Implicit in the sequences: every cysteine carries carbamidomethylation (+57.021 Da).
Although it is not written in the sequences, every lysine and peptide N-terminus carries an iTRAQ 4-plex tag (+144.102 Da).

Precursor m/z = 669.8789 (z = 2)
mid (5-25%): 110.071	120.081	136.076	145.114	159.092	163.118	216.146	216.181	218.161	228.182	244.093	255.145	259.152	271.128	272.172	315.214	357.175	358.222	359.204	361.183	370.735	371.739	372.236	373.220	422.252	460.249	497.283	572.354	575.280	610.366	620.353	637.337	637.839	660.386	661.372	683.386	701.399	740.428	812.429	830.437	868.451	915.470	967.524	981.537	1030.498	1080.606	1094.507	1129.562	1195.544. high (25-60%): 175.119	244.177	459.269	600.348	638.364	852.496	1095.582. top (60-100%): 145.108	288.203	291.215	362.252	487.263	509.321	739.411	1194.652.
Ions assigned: y1 +R = 175.119 | y2 +P = 272.172 | y4 +PQ = 497.283 | y5 +L = 610.366 | y6 +E = 739.411 | y7 +E = 868.451 | y8 +V = 967.524 | y9 +L = 1080.606 | b1 +N = 259.152 | b2 +L = 372.236 | b4 +VE = 600.348 | y2-NH3 = 255.145 | a4 = 572.354 | precursor-NH3(2+) = 661.372 | tag ion = 145.108
Candidate: NLVEELPQPR
Probability correct: 99%
Modified residues: only the fixed ones
Chemical formula: C56[13C]3H99N16[15N]O18
Precursor error: +0.6 ppm
Matched intensity: 25%
Cleavages seen: 8 of 9
Protein: Large ribosomal subunit protein uL13m (Mrpl13, Q9D1P0)
Position in protein: 140-149
Order not shown by the fragments: P7-Q8

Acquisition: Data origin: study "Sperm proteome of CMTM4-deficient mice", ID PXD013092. The sample was obtained from Mus musculus. The peptides come from proteins digested with trypsin. MS instrument: Q Exactive.